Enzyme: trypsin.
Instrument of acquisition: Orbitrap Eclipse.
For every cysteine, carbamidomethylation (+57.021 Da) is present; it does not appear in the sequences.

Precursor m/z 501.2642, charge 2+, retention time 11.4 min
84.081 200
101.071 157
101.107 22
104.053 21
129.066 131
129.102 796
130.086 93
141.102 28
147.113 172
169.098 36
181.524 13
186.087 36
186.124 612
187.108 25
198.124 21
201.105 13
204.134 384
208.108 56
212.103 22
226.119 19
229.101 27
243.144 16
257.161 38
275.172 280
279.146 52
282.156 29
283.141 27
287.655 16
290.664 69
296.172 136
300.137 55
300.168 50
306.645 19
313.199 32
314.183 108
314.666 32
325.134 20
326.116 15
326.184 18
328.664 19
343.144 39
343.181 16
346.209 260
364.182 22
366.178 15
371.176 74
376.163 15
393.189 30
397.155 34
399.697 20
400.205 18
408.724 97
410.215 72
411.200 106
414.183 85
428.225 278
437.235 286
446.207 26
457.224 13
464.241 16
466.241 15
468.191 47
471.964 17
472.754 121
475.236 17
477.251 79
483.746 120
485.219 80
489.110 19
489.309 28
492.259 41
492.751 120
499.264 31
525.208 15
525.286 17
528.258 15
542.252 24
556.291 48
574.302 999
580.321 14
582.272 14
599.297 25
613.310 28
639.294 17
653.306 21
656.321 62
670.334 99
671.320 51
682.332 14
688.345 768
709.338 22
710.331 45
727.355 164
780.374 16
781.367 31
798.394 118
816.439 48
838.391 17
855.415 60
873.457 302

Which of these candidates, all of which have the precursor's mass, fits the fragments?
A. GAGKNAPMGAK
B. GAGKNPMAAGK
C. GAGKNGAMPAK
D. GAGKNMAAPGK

Select B (GAGKNPMAAGK). b and y ions matched in the spectrum: 18 for A, 24 for B, 15 for C and 17 for D.

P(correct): 0.99
Peak labels: 147.11 [y1 +K], 204.13 [y2 +G], 275.17 [y3 +A], 346.21 [y4 +A], 477.25 [y5 +M], 574.30 [y6 +P], 287.66 [y6++], 688.35 [y7 +N], 816.44 [y8 +K], 408.72 [y8++], 873.46 [y9 +G], 437.24 [y9++], 472.75 [y10++ +A], 129.07 [b2 +GA], 186.09 [b3 +G], 314.18 [b4 +K], 428.23 [b5 +N], 656.32 [b7 +PM], 328.66 [b7++], 727.36 [b8 +A], 364.18 [b8++], 798.39 [b9 +A], 399.70 [b9++], 855.42 [b10 +G], 129.10 [y1-H2O], 130.09 [y1-NH3], 186.12 [y2-H2O], 187.11 [y2-NH3], 257.16 [y3-H2O], 671.32 [y7-NH3], 464.24 [y10-NH3++], 296.17 [b4-H2O], 410.22 [b5-H2O], 411.20 [b5-NH3], 639.29 [b7-NH3], 710.33 [b8-NH3], 781.37 [b9-NH3], 838.39 [b10-NH3], 101.07 [a2], 492.26 [precursor-H2O++], 492.75 [precursor-NH3++], 201.11 [int. PM-CO], 212.10 [int. NP], 229.10 [int. PM], 243.14 [int. KN], 300.14 [int. PMA], 300.17 [int. GKN], 343.14 [int. NPM], 371.18 [int. PMAA], 414.18 [int. NPMA], 84.08 [K-NH3 immonium], 101.11 [K immonium], 104.05 [M immonium]